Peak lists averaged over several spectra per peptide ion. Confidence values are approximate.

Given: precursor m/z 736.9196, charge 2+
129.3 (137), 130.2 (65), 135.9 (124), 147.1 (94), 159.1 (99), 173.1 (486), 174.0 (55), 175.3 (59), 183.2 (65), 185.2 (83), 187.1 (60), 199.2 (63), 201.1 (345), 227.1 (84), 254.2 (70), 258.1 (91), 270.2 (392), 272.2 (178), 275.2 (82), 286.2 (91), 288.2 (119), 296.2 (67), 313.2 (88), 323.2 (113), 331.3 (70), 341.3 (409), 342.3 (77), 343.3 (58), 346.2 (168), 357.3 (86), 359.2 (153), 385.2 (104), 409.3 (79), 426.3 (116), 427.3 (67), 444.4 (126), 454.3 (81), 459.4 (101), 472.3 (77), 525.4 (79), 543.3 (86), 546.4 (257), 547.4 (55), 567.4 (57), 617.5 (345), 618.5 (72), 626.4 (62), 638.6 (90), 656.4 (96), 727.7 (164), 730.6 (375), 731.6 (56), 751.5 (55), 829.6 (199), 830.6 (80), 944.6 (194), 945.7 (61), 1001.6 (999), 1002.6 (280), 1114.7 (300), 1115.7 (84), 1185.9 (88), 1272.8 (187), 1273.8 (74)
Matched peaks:
  1001.6 y10
  173.1 a2
  341.3 b4-H2O
  270.2 b3-H2O
  730.6 y7
  617.5 y6
  201.1 b2
  1114.7 y11
  1002.6 y10 isotope
  546.4 y5
  829.6 y8
  944.6 y9
  1272.8 y13
  346.2 y3
  359.2 b4
  444.4 a5
  288.2 b3
  459.4 y4
  147.1 y1
  1185.9 y12
  1115.7 y11 isotope
  275.2 y2
  454.3 b5-H2O
  830.6 y8 isotope
  472.3 b5
  1273.8 y13 isotope
  618.5 y6 isotope
  331.3 a4
  183.2 b2-H2O
  626.4 b7-H2O
  945.7 y9 isotope
  731.6 y7 isotope
  547.4 y5 isotope
Sequence: SLSALGDVIASLAQK 99%
Mods: none | Elemental formula: C64H113N17O22 | Theoretical neutral mass: 1471.8246 Da | Explained intensity: 70% | Bond coverage: 13 of 14

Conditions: In terms of species, the sample is from Zea mays. Method used for fragmentation: HCD. Fragment tolerance: 0.5 m/z.